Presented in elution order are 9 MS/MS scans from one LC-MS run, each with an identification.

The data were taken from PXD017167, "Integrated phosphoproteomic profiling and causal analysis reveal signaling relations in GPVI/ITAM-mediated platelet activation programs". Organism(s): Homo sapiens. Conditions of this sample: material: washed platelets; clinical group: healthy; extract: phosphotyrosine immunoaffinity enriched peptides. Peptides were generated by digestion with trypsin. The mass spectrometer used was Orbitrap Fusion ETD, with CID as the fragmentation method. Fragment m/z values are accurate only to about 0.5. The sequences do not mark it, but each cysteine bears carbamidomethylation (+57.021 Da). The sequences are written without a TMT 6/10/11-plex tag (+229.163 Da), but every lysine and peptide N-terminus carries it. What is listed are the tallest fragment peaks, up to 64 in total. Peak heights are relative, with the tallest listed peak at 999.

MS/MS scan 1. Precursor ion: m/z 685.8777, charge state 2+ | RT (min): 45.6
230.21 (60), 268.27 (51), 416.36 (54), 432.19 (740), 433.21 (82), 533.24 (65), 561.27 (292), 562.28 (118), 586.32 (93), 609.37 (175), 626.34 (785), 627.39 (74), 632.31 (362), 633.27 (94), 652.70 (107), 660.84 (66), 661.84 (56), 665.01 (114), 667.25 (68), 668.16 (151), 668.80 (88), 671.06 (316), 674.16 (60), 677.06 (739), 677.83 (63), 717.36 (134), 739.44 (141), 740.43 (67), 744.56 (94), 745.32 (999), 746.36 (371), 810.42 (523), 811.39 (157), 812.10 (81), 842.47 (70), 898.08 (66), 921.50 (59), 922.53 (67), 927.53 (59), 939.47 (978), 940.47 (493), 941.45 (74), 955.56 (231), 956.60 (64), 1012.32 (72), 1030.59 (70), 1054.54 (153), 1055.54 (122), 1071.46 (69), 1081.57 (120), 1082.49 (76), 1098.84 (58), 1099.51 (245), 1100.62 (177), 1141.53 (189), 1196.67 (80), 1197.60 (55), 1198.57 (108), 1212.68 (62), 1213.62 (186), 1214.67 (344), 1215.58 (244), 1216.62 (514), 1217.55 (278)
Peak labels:
y4: 416.36
y6 +PL: 626.34
y7 +L: 739.44
y8 +A: 810.42
y9 +E: 939.47
y10 +D: 1054.54
b2 +SD: 432.19
b3 +E: 561.27
b4 +A: 632.31
b5 +L: 745.32
b6 +P: 842.47
b7 +L: 955.56
b9 +GS: 1099.51
b10 +P: 1196.67
y6-NH3: 609.37
y9-H2O: 921.50
y9-NH3: 922.53
b9-H2O: 1081.57
a3: 533.24
a5: 717.36
a7: 927.53
parent-H2O²⁺: 677.06
b2 M+1: 433.21
b3 M+1: 562.28
y6 M+1: 627.39
b4 M+1: 633.27
y7 M+1: 740.43
b5 M+1: 746.36
y8 M+1: 811.39
y9 M+1: 940.47
b7 M+1: 956.60
y10 M+1: 1055.54
b9-H2O M+1: 1082.49
b9 M+1: 1100.62
b10 M+1: 1197.60
Likeliest peptide: SDEALPLGSPR [99%]
Modifications: only the fixed ones | Error: +0.3 ppm | Bonds covered: 9 of 10 | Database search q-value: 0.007 | Neutral mass: 1369.741 Da

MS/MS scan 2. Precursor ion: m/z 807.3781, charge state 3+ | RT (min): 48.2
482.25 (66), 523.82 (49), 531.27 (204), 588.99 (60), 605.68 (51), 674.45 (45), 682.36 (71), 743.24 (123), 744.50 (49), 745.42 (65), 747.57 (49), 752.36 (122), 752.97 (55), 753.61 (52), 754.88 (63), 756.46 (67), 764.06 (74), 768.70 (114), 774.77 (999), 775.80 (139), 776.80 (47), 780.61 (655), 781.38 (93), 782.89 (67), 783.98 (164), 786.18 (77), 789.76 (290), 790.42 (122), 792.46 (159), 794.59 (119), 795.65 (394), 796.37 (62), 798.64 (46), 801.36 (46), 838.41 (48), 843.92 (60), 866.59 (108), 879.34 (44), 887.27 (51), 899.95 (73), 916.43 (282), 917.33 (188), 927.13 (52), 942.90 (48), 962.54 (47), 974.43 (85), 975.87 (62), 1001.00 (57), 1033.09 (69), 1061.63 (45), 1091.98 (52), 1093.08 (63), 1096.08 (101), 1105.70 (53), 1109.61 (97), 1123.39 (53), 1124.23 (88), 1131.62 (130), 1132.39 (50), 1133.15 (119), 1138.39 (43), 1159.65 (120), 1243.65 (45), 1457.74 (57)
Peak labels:
y8: 962.54
y9 +V: 1061.63
y9²⁺: 531.27
y10²⁺ +D: 588.99
y13²⁺ +PTE: 752.36
y16²⁺ +GGN: 866.59
y18²⁺ +NT: 974.43
b4: 745.42
b6 +GN: 916.43
b9 +PTE: 1243.65
b11 +DV: 1457.74
b14²⁺ +SVN: 879.34
b16²⁺ +SR: 1001.00
y10-NH3: 1159.65
b6 M+1: 917.33
Likeliest peptide: Y[Phospho]NTGGNPTEDVSVNSRPFR via the M+1 peak [95%]
Modifications: phosphorylation on Y1 | Bonds covered: 9 of 18 | Neutral mass: 2419.112 Da (M+1 peak)

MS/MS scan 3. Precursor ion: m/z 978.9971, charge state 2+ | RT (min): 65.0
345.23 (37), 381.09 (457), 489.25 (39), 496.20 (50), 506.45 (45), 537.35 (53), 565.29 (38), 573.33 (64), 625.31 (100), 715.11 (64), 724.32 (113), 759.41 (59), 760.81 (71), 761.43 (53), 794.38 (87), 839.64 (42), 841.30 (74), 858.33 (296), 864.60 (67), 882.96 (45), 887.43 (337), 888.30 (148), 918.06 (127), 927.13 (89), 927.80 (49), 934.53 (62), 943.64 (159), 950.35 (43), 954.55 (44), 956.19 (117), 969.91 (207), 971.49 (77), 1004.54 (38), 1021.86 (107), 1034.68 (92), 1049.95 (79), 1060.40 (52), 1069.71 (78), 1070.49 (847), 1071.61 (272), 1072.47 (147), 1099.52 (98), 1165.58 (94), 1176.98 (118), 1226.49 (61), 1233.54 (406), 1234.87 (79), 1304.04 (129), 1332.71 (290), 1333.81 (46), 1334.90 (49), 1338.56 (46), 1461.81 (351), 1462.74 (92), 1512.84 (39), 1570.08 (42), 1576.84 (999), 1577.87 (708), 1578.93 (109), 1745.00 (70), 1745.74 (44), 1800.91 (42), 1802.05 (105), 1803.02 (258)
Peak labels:
y4: 381.09
y5 +D: 496.20
y6 +E: 625.31
y7 +V: 724.32
y8 +Y: 887.43
y10 +LV: 1099.52
y14: 1512.84
b4: 573.33
b6 +GE: 759.41
b7 +V: 858.33
b8 +L: 971.49
b9 +V: 1070.49
b10 +Y: 1233.54
b11 +V: 1332.71
b12 +E: 1461.81
b13 +D: 1576.84
b15 +PA: 1745.00
b16 +G: 1802.05
b7-NH3: 841.30
b8-NH3: 954.55
parent-H2O²⁺: 969.91
y8 M+1: 888.30
b9 M+1: 1071.61
b11 M+1: 1333.81
b12 M+1: 1462.74
b13 M+1: 1577.87
Likeliest peptide: SAGQGEVLVYVEDPAGH [99%]
Modifications: only the fixed ones | Error: +0.2 ppm | Bonds covered: 12 of 16 | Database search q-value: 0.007 | Neutral mass: 1955.980 Da

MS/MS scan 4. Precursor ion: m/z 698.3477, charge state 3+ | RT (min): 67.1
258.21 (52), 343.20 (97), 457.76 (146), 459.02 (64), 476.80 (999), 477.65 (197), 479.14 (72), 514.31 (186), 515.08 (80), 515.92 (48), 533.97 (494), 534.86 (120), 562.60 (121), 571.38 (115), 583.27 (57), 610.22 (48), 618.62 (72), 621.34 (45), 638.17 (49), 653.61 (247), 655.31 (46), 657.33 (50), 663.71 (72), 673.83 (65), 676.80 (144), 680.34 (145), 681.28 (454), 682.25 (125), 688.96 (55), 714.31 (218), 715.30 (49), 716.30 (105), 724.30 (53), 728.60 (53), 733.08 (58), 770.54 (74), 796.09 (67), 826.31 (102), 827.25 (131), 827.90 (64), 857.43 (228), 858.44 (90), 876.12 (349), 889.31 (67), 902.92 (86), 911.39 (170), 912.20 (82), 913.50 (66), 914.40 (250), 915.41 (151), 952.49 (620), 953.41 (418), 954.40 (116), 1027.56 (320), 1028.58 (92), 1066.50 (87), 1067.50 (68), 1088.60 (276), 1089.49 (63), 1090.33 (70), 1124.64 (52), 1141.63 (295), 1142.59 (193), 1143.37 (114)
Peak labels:
y3 +APR: 343.20
y8: 952.49
y8²⁺: 476.80
y9 +N: 1066.50
y9²⁺: 533.97
b5: 657.33
b7 +AE: 857.43
b8 +G: 914.40
b8²⁺: 457.76
b9 +L: 1027.56
b9²⁺: 514.31
b10 +N: 1141.63
b10²⁺: 571.38
b14²⁺: 826.31
b15²⁺ +V: 876.12
b16²⁺ +A: 911.39
b7 M+1: 858.44
b8 M+1: 915.41
y8 M+1: 953.41
b9 M+1: 1028.58
y9 M+1: 1067.50
b10 M+1: 1142.59
Likeliest peptide: GPDASAEGLNPY[Phospho]GLVAPR [90%]
Modifications: phosphorylation on Y12 | Error: +0.9 ppm | Bonds covered: 8 of 17 | Neutral mass: 2092.021 Da

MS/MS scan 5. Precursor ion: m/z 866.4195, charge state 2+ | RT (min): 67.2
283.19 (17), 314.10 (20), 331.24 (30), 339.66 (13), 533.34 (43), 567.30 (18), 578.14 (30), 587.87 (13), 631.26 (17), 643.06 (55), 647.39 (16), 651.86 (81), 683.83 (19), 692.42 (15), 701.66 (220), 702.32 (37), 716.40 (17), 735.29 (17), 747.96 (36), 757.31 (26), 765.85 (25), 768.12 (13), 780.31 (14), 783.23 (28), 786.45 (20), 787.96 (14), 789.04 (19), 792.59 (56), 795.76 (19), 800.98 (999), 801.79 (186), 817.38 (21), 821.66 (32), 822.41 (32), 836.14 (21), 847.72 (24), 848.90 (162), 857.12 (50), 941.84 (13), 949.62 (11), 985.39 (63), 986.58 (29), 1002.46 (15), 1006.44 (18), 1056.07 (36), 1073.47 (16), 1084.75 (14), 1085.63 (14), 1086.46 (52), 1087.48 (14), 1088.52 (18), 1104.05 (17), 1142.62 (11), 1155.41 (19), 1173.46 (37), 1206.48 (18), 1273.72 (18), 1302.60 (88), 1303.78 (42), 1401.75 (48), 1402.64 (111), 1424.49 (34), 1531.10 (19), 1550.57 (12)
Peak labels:
b3 +TMA: 533.34
b6 +DSS: 822.41
b7 +Y: 985.39
b8 +T: 1086.46
b9 +S: 1173.46
b10 +E: 1302.60
b7 M+1: 986.58
b8 M+1: 1087.48
b10 M+1: 1303.78
Likeliest peptide: TMADSSYTSEVQAI [90%]
Modifications: only the fixed ones | Error: +0.5 ppm | Bonds covered: 6 of 13 | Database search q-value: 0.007 | Neutral mass: 1730.824 Da

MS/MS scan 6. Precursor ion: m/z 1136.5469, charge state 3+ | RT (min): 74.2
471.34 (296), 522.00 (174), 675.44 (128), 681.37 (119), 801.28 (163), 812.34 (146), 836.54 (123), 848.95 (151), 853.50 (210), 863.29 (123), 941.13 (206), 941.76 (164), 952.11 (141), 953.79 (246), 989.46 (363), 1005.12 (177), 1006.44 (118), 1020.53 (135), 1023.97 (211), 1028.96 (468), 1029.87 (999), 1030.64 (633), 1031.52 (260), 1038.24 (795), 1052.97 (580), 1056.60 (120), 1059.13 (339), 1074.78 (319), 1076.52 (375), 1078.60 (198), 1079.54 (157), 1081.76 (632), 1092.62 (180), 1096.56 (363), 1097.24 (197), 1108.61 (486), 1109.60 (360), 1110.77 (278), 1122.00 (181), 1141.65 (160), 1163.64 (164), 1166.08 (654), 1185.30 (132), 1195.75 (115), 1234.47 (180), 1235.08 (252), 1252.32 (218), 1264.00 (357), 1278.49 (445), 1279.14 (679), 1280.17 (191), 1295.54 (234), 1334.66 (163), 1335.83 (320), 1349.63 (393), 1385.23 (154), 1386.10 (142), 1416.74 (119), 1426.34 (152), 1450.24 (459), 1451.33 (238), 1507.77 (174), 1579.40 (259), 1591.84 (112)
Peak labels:
y11: 1252.32
y12 +P: 1349.63
y17²⁺: 989.46
y18²⁺ +P: 1038.24
y23²⁺: 1278.49
b6: 853.50
b9 +SPA: 1108.61
b17²⁺: 1029.87
b19²⁺ +PS: 1122.00
b20²⁺ +S: 1166.08
b22²⁺ +PV: 1264.00
b23²⁺ +Y[Phospho]: 1385.23
y20-H2O²⁺: 1141.65
b6-NH3: 836.54
b8-NH3: 1020.53
b18²⁺ or y9: 1078.60
y22²⁺ or y11-H2O: 1234.47
b9 M+1: 1109.60
Likeliest peptide: TQTPPVSPAPQPTEERLPSSPVY[Phospho]EDAASF [90%]
Modifications: phosphorylation on Y23 | Error: +0.5 ppm | Bonds covered: 10 of 28 | Neutral mass: 3406.619 Da

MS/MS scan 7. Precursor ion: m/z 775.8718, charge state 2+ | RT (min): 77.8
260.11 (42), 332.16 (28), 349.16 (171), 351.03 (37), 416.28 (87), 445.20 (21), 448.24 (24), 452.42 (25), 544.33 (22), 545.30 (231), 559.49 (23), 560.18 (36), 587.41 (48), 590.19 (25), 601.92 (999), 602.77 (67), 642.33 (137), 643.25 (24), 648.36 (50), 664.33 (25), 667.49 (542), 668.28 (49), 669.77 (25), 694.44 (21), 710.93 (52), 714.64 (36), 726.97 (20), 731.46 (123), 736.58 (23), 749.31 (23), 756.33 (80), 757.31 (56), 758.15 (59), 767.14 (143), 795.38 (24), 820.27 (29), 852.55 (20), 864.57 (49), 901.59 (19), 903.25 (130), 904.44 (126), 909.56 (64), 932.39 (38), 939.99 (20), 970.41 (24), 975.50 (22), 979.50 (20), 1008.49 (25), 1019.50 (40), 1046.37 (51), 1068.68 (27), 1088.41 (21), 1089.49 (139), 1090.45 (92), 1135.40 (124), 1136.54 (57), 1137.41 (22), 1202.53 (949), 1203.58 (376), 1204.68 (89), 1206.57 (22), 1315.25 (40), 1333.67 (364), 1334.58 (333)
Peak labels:
y3 +MQA: 349.16
y6 +DAI: 648.36
y7 +F: 795.38
y8 +G: 852.55
y9 +G: 909.56
y11 +PE: 1135.40
y12 +A: 1206.57
b2 +DA: 416.28
b4 +PE: 642.33
b6 +GG: 756.33
b7 +F: 903.25
b9 +DA: 1089.49
b10 +I: 1202.53
b11 +M: 1333.67
y3-NH3: 332.16
y4-NH3: 445.20
parent-H2O²⁺: 767.14
b4 M+1: 643.25
b9 M+1: 1090.45
y11 M+1: 1136.54
b10 M+1: 1203.58
b11 M+1: 1334.58
Likeliest peptide: DAPEGGFDAIMQA [99%]
Modifications: only the fixed ones | Error: +0.3 ppm | Bonds covered: 9 of 12 | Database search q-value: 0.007 | Neutral mass: 1549.729 Da

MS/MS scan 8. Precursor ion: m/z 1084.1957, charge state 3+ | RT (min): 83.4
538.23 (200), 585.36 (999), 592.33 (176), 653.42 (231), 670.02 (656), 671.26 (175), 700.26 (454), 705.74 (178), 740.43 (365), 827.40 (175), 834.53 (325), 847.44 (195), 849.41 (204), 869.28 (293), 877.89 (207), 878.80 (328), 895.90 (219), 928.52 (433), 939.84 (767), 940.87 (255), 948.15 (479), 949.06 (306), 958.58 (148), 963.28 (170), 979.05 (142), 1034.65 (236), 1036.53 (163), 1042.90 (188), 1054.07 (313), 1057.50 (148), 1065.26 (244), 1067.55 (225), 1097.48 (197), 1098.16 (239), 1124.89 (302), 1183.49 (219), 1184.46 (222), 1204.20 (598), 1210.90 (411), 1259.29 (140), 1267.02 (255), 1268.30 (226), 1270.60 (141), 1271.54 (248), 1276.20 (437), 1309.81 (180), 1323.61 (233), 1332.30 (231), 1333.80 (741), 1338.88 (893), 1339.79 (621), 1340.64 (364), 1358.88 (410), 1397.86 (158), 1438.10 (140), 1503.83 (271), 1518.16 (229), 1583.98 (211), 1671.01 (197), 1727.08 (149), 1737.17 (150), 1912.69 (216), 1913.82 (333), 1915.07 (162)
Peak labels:
y5: 585.36
y6 +D: 700.26
y8 +DI: 928.52
y9 +E: 1057.50
y12 +PLA: 1338.88
y12²⁺: 670.02
y13²⁺ +A: 705.74
y15 +SS: 1583.98
y16²⁺ +N: 849.41
y20²⁺: 1034.65
b5: 653.42
b6 +S: 740.43
b7 +S: 827.40
b9 +LY[Phospho]: 1183.49
b9²⁺: 592.33
b10 +S: 1270.60
b14²⁺: 834.53
b15²⁺ +S: 877.89
b20²⁺: 1097.48
b23²⁺ +EDI: 1276.20
b24²⁺ +D: 1333.80
b22-H2O²⁺: 1210.90
y12 M+1: 1339.79
Likeliest peptide: SAPPASSLY[Phospho]SSPVNSSAPLAEDIDPELAR [95%]
Modifications: phosphorylation on Y9 | Error: +0.2 ppm | Bonds covered: 14 of 28 | Neutral mass: 3249.565 Da

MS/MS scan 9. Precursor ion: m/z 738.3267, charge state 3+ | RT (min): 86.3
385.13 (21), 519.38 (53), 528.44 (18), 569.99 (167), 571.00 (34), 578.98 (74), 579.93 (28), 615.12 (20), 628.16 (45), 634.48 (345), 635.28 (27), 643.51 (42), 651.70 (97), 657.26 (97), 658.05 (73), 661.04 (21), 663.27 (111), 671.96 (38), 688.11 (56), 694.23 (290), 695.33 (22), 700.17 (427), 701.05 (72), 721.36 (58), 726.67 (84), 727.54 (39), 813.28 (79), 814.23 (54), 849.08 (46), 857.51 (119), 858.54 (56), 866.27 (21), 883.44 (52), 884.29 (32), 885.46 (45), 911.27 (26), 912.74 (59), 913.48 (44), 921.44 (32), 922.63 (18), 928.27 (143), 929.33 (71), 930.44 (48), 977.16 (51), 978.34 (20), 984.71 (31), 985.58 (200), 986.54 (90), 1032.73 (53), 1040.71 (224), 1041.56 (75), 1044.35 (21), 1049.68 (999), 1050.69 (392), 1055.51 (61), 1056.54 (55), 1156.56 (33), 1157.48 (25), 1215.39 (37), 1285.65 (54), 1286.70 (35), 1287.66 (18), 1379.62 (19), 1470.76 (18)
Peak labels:
y7: 928.27
b5: 883.44
b7 +TA: 1055.51
b8 +T: 1156.56
b8²⁺: 578.98
b9 +E: 1285.65
b9²⁺: 643.51
b10²⁺ +G: 671.96
b11 +Q: 1470.76
b12²⁺ +Y[Phospho]: 857.51
b13²⁺ +Q: 921.44
b14²⁺ +Q: 985.58
b15²⁺ +Q: 1049.68
b8-H2O²⁺: 569.99
b9-H2O²⁺: 634.48
b11-H2O²⁺: 726.67
b15-H2O²⁺: 1040.71
b10-H2O²⁺ or b10-NH3²⁺: 663.27
b5 M+1: 884.29
y7 M+1: 929.33
b8 M+1: 1157.48
b9 M+1: 1286.70
Likeliest peptide: LDDFYTATEGQY[Phospho]QQQP [90%]
Modifications: phosphorylation on Y12 | Error: +0.8 ppm | Bonds covered: 10 of 15 | Neutral mass: 2211.958 Da